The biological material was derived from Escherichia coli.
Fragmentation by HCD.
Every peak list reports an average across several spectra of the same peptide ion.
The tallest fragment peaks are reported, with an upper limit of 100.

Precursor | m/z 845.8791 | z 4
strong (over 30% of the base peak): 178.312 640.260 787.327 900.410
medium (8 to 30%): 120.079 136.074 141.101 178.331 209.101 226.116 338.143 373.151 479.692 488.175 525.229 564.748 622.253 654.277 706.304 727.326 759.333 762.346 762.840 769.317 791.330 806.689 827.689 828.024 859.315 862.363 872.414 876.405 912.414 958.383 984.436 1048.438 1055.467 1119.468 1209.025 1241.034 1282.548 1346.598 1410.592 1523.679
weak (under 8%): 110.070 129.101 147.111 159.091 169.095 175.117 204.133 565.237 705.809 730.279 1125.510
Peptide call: AHEGSTGFIPAGM(ox)DGNAEVIGAYAWAHEM(ox)SSGK - 99%
Formula: C145H214N40O50S2
Calculated mass: 3379.4874 Da
Explained intensity: 84%
Cleavages seen: 18 of 32
From protein: Phosphopentomutase (deoB, P0A6K6)
Residues: 64-96
Species: Escherichia coli
Residues the ladder does not order: A1-H2, G4-G7, P10-G12, M13-A17, E18-V19, G21-A22, M29-S31
Matched peaks: H immonium at 110.070, F immonium at 120.079, y1-H2O at 129.101, Y immonium at 136.074, int PA-CO at 141.101, y1 at 147.111, W immonium at 159.091, int PA at 169.095, y2 at 204.133, b2 at 209.101, int PAG at 226.116, b3 at 338.143, int PAGM(ox) at 373.151, int PAGM(ox)D at 488.175, y5 at 525.229, b6-H2O at 565.237, b7-H2O at 622.253, b7 at 640.260, y6 at 654.277, y13 2+ at 705.809, y13 2+ 13C at 706.304, y7-CH4SO at 727.326, a8 at 759.333, y14 2+ at 762.346, y14 2+ 13C at 762.840, b8-H2O at 769.317, b8 at 787.327, y7 at 791.330, y24 3+ at 827.689, y24 3+ 13C at 828.024, y8 at 862.363, a9 at 872.414, y16 2+ at 876.405, b9 at 900.410, y9-CH4SO at 984.436, y9 at 1048.438, y10-CH4SO at 1055.467, y10 at 1119.468, b12 at 1125.510, y24-CH4SO 2+ at 1209.025, y24 2+ at 1241.034, y11 at 1282.548, y13-CH4SO at 1346.598, y13 at 1410.592, y14 at 1523.679